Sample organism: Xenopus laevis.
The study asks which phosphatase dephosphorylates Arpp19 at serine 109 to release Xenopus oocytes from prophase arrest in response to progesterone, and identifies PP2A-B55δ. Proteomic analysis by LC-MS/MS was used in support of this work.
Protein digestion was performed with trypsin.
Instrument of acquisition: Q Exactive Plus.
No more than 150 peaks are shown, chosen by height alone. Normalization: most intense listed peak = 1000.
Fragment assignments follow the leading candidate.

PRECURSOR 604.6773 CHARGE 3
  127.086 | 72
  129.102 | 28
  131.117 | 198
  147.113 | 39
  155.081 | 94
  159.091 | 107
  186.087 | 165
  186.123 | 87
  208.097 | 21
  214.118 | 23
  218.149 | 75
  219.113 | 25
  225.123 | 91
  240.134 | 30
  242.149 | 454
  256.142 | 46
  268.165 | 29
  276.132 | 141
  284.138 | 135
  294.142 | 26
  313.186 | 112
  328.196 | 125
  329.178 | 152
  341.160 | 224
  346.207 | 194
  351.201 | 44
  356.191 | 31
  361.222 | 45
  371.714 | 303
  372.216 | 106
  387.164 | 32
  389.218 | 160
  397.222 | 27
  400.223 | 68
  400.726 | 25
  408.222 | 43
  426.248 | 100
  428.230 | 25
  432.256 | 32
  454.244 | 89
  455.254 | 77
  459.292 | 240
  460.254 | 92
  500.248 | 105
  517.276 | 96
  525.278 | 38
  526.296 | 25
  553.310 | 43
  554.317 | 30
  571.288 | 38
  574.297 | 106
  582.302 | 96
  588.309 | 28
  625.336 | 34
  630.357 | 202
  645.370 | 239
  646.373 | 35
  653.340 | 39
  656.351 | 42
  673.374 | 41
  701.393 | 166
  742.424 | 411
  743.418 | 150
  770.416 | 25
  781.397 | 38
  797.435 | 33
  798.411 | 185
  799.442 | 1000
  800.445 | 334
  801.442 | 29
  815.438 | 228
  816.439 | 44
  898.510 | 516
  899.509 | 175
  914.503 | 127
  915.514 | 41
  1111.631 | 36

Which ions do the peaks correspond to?
147.113 = y1, 218.149 = y2, 346.207 = y3, 459.292 = y4, 645.370 = y5, 742.424 = y6, 371.714 = y6++, 799.442 = y7, 400.223 = y7++, 898.510 = y8, 1111.631 = y10, 242.149 = b2, 389.218 = b3, 460.254 = b4, 517.276 = b5, 630.357 = b6, 701.393 = b7, 815.438 = b8, 914.503 = b9, 129.102 = y1-H2O, 328.196 = y3-H2O, 329.178 = y3-NH3, 225.123 = b2-NH3, 500.248 = b5-NH3, 797.435 = b8-H2O, 798.411 = b8-NH3, 361.222 = a3, 432.256 = a4, 127.086 = GP-CO internal, 155.081 = GP internal, 186.087 = AN internal, 186.123 = NV-CO internal, 214.118 = NV internal, 219.113 = FA internal, 256.142 = PW-CO internal, 276.132 = QF internal, 284.138 = PW internal, 313.186 = NVV internal, 341.160 = GPW internal, 356.191 = GLAN internal, 397.222 = PWL internal, 428.230 = WLQ internal, 454.244 = GPWL internal, 525.278 = PWLQ internal, 159.091 = imm(W), 372.216 = y6++ isotope, 400.726 = y7++ isotope, 646.373 = y5 isotope, 800.445 = y7 isotope, 801.442 = y7 2nd isotope, 816.439 = b8 isotope, 899.509 = y8 isotope, 915.514 = b9 isotope

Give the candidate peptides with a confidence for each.
LQFAGLANVVGPWLQAK
Conf.: 0.99

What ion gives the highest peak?
Peak at m/z 799.442, assigned y7: the last 7 residues (GPWLQAK), charge 1+.

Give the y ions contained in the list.
y1, y2, y3, y4, y5, y6, y7, y8 and y10.